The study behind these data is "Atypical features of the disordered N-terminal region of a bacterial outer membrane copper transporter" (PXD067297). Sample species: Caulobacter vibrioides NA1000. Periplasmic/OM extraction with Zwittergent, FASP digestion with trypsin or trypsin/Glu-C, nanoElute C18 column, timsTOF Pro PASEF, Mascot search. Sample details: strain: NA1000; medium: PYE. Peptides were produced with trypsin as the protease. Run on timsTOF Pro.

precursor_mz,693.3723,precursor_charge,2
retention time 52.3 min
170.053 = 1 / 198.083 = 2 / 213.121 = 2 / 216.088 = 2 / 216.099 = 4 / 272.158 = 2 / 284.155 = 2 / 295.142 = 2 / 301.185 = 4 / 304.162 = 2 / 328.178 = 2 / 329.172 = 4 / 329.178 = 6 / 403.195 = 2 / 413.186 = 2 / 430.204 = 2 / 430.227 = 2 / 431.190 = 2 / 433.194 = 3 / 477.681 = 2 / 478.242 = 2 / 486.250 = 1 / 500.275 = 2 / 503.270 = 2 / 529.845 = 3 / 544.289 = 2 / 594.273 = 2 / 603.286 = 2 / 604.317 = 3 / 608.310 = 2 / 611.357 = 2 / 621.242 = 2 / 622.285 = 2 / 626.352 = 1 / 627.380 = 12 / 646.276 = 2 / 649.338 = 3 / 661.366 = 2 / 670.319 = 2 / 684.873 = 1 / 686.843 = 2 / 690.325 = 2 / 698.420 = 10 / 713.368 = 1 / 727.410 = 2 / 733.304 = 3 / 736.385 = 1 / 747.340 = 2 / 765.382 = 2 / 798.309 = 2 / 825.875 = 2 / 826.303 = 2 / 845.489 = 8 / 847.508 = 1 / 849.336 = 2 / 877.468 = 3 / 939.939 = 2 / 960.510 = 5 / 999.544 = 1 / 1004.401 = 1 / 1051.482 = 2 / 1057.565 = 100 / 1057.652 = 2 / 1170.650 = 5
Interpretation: GSALPDFAPLLER
Match probability: 0.99
Competing matches: none close
Molecular formula: C63H100N16O19 | Error: -3.6 ppm | Matched intensity: 63% | Measured neutral mass: 1384.730 Da | Peptide ends: one end was not made by the enzyme
Explained peaks:
216.099 → b3
272.158 → internal-SAL
301.185 → a4
304.162 → y2
329.178 → b4
431.190 → internal-PDFA
627.380 → y5
670.319 → b7-H2O
684.873 → precursor-NH3++
698.420 → y6
845.489 → y7
960.510 → y8
1057.565 → y9
1170.650 → y10